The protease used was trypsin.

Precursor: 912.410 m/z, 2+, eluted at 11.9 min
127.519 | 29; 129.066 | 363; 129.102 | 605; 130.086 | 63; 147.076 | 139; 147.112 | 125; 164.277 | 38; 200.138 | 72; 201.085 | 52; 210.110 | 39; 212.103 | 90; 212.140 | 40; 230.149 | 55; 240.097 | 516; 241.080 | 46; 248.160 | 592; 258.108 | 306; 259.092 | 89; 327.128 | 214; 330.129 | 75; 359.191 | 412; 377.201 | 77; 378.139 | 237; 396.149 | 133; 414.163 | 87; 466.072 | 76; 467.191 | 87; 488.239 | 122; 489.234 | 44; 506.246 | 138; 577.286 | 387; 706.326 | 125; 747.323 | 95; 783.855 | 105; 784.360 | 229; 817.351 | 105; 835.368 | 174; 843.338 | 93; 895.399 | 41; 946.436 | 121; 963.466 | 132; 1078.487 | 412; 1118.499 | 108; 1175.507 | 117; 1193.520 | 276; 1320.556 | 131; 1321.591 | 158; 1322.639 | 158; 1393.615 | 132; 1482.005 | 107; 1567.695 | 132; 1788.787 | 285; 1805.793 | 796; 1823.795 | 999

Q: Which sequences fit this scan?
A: EQSSAKDDKEEAEETK [99%]

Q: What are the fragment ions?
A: y1-H2O = 129.102 | y1-NH3 = 130.086 | y1 = 147.112 | internal-AK = 200.138 | internal-EA = 201.085 | y2-H2O = 230.149 | b2-H2O = 240.097 | b2-NH3 = 241.080 | y2 = 248.160 | b2 = 258.108 | internal-EE = 259.092 | b3-H2O = 327.128 | internal-EEA = 330.129 | y3-H2O = 359.191 | y3 = 377.201 | b4-H2O = 414.163 | y4-H2O = 488.239 | y4 = 506.246 | y5 = 577.286 | y6 = 706.326 | y14²⁺ = 783.855 | y7-H2O = 817.351 | y7 = 835.368 | b8-H2O = 843.338 | y8-NH3 = 946.436 | y8 = 963.466 | y9 = 1078.487 | b10 = 1118.499 | y10-H2O = 1175.507 | y10 = 1193.520 | y11 = 1321.591

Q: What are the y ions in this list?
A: y1, y2, y3, y4, y5, y6, y7, y8, y9, y10, y11 and y14.